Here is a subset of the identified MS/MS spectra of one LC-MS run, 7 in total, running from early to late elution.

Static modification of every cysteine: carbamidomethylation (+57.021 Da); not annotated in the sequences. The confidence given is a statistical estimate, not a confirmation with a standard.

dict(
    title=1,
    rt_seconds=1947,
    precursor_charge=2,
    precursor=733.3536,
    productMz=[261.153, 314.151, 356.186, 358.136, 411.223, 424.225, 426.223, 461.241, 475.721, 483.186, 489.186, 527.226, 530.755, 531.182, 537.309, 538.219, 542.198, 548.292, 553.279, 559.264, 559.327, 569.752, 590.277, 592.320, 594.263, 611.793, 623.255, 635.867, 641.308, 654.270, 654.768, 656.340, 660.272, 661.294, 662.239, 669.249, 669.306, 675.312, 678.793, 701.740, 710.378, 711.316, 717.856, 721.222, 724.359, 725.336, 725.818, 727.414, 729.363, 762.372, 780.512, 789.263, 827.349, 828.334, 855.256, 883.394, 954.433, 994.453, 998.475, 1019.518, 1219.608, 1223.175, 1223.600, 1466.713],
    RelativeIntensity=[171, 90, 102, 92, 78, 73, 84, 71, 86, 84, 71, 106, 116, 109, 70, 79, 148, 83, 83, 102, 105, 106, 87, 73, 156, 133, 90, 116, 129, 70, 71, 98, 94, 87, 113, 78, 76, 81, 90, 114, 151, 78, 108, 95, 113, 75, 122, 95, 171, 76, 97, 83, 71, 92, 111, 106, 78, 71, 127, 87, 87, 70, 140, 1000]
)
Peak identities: 261.153 y2 +NK, 424.225 y3 +Y, 537.309 y4 +I, 883.394 y7 +ADC, 611.793 y10^2 +PEL, 669.306 y11^2 +D, 594.263 b10-H2O^2, 724.359 parent-H2O^2
ID: KDPELADCIYNK
How sure: 90%
Matched intensity: 13%

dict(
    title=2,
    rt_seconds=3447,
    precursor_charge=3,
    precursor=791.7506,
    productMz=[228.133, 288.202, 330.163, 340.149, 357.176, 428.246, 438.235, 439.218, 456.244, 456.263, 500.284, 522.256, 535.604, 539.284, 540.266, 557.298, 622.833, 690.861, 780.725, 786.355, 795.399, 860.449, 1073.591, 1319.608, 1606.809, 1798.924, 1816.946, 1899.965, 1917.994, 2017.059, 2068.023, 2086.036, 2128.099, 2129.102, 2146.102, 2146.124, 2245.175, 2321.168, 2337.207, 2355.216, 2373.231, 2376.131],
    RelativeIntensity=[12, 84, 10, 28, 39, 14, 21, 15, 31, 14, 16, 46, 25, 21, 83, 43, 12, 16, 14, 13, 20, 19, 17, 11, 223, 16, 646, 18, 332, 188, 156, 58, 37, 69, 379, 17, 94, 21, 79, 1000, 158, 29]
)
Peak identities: 288.202 y2 +IR, 500.284 y4 +PD, 690.861 y11^2, 1606.809 y13 +PE, 860.449 y14^2 +L, 1816.946 y15 +P, 1917.994 y16 +T, 2017.059 y17 +V, 2146.102 y18 +E, 2245.175 y19 +V, 228.133 b2 +QV, 357.176 b3 +E, 456.244 b4 +V, 557.298 b5 +T, 2086.036 b18, 795.399 y13-NH3^2, 1798.924 y15-H2O, 2128.099 y18-H2O, 340.149 b3-NH3, 438.235 b4-H2O, 439.218 b4-NH3, 539.284 b5-H2O, 540.266 b5-NH3, 2068.023 b18-H2O, 2373.231 parent, 330.163 internal EVT, 2129.102 y18-H2O M+1
ID: QVEVTPLPEHLTNCVRPDIR
How sure: 99%
Matched intensity: 68%

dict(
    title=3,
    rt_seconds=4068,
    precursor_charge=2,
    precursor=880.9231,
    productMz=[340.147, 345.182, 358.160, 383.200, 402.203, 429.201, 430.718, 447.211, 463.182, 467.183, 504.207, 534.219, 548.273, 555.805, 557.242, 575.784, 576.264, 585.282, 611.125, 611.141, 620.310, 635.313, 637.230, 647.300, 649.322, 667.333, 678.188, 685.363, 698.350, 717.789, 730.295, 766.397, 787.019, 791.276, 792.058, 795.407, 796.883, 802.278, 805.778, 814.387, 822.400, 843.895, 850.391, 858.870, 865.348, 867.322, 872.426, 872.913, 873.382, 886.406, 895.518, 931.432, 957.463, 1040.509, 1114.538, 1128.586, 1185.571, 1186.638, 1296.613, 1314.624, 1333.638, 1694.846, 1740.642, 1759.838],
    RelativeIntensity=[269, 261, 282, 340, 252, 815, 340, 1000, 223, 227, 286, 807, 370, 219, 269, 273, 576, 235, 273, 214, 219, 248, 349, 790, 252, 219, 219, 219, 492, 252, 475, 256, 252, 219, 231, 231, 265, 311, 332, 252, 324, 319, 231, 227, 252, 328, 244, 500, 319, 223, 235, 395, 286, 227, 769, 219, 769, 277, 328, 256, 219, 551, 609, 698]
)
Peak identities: 447.211 y4, 1114.538 y10, 1185.571 y11 +A, 358.160 b3 +EID, 429.201 b4 +A, 576.264 b5 +F, 647.300 b6 +A, 1128.586 b10, 1314.624 b12 +DA, 730.295 y7-H2O, 340.147 b3-H2O, 1296.613 b12-H2O, 548.273 a5
ID: EIDAFAPLRDDAPTET
How sure: 90%
Matched intensity: 31%

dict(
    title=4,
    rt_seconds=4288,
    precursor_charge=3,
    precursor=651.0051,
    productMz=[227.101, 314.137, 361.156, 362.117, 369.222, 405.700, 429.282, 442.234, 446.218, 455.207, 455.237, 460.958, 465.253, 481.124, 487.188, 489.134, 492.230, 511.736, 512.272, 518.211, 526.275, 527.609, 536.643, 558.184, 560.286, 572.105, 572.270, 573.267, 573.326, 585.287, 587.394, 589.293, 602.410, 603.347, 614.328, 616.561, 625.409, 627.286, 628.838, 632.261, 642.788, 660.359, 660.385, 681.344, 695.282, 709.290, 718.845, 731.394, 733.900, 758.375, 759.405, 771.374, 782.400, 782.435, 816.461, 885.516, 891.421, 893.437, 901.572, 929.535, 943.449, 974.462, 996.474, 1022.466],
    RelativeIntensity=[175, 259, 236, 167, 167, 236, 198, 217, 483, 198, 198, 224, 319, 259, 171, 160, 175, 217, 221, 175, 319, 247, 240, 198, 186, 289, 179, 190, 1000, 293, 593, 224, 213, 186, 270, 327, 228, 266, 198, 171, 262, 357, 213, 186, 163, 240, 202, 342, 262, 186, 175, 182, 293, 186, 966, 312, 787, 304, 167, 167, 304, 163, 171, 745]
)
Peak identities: 573.326 y5, 660.359 y6 +S, 731.394 y7 +A, 891.421 y8 +C, 446.218 y8^2, 1022.466 y9 +M, 511.736 y9^2, 587.394 b5, 816.461 b7 +ND, 929.535 b8 +I, 681.344 b12-NH3^2, 314.137 internal SPE, 442.234 internal LVND
ID: KVFLVNDIMCASPESLK
How sure: 90%
Matched intensity: 36%

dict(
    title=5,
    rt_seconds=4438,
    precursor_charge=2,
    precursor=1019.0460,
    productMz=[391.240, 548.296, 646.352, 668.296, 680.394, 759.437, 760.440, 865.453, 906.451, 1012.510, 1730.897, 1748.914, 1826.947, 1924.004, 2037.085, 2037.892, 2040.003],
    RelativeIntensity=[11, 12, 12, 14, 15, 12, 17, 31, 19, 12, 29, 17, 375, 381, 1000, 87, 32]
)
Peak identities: 680.394 y6, 865.453 y17^2, 1826.947 y18 +P, 1924.004 y19 +P, 759.437 b8, 2037.085 parent
ID: IPPPPSAVPGLESDAYISVK
How sure: 90%
Matched intensity: 87%

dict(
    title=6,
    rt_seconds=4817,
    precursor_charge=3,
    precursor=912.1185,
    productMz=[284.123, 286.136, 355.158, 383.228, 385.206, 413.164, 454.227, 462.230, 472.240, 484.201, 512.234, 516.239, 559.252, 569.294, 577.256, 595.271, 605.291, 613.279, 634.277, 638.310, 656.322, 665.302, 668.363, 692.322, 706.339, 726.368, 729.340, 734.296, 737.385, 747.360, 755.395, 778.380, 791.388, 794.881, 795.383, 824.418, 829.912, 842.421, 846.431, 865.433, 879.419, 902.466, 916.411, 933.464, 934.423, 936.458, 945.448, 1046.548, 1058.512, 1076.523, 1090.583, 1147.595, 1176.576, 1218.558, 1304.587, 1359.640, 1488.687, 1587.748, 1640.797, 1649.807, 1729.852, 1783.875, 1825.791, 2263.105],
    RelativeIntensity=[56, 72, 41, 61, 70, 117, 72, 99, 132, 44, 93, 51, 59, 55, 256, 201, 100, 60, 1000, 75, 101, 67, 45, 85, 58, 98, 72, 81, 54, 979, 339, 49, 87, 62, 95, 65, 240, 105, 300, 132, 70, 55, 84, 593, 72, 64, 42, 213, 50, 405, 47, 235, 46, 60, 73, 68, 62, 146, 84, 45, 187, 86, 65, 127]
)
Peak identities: 462.230 y4, 577.256 y5 +D, 634.277 y6 +G, 747.360 y7 +I, 846.431 y8 +V, 933.464 y9 +S, 1046.548 y10 +L, 1147.595 y11 +T, 829.912 y16^2, 1729.852 y17 +A, 865.433 y17^2, 2263.105 y22, 286.136 b3 +VDA, 385.206 b4 +V, 472.240 b5 +S, 569.294 b6 +P, 656.322 b7 +S, 755.395 b8 +V, 842.421 b9 +S, 1076.523 b11 +YA, 1359.640 b14 +PGE, 1488.687 b15 +E, 1587.748 b16 +V, 559.252 y5-H2O, 729.340 y7-H2O, 1640.797 y16-H2O, 454.227 b5-H2O, 638.310 b7-H2O, 737.385 b8-H2O, 824.418 b9-H2O, 1058.512 b11-H2O, 1783.875 b18-H2O, 284.123 internal PGE, 355.158 internal APGE, 413.164 internal PGEE, 512.234 internal PGEEV, 605.291 internal PSVSYA, 613.279 internal PGEEVT
ID: VDAVSPSVSYAPGEEVTLSVIGDSEAR
How sure: 99%
Matched intensity: 79%

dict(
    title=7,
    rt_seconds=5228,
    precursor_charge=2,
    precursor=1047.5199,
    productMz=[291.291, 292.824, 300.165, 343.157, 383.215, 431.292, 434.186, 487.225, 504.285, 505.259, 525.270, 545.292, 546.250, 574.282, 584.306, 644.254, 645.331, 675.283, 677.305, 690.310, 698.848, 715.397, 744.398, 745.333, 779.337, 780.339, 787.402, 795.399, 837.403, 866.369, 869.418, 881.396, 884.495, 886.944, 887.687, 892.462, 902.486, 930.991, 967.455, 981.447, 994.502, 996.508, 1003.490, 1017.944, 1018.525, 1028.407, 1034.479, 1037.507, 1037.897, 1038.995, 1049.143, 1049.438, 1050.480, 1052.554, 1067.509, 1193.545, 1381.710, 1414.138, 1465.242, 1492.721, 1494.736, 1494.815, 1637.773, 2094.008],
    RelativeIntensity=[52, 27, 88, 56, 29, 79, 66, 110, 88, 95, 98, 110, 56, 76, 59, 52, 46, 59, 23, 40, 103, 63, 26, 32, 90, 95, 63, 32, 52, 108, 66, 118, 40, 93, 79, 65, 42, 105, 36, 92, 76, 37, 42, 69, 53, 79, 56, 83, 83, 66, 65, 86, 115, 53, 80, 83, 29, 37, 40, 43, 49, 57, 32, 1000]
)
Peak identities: 779.337 y6, 866.369 y7 +S, 1193.545 y10 +DVL, 690.310 y11^2 +W, 1492.721 y12 +L, 545.292 b6, 715.397 b8 +GL, 343.157 b4-H2O, 584.306 b7-H2O, 1038.995 parent-NH3^2, 2094.008 parent
ID: TTGTLAGLWDVLSCTNQEK
How sure: 90%
Matched intensity: 34%

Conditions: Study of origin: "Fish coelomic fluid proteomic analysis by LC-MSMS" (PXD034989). Enzyme used for proteolysis: trypsin. Spectra were acquired on timsTOF Pro.